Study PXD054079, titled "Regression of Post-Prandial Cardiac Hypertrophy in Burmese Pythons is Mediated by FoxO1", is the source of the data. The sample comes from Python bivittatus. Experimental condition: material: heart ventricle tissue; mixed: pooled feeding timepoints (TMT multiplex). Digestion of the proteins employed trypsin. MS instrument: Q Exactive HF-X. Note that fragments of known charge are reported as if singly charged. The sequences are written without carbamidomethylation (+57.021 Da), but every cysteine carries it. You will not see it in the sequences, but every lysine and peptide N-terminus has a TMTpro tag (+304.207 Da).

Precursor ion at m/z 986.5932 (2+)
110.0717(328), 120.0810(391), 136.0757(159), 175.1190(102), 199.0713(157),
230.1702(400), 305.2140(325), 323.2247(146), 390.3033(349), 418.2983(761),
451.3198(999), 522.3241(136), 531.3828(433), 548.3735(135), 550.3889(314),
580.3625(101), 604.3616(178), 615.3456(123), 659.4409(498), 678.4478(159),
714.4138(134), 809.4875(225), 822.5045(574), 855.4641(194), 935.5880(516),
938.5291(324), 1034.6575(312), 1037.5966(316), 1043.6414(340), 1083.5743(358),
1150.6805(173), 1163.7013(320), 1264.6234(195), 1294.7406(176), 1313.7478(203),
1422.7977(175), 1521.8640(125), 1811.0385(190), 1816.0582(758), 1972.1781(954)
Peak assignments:
imm Y 136.0757
tag ion 305.2140
a1 390.3033
b1 418.2983
y1 451.3198
b2 531.3828
y2 550.3889
b3 659.4409
y3 678.4478
y4 809.4875
b4 822.5045
b5 935.5880
y5 938.5291
b6 1034.6575
y6 1037.5966
y7 1150.6805
b7 1163.7013
b8 1294.7406
y8 1313.7478
b9 1422.7977
b10 1521.8640
prec 1972.1781
Shortlist:
#1 ILQYIVEMQVK | firm
Mods: only the fixed ones
Elemental formula: C79[13C]14H156N16[15N]4O23S
Source protein: Titin (TTN, A0A9F5I8Y1)
Residues: 22456-22466
Order not shown by the fragments: none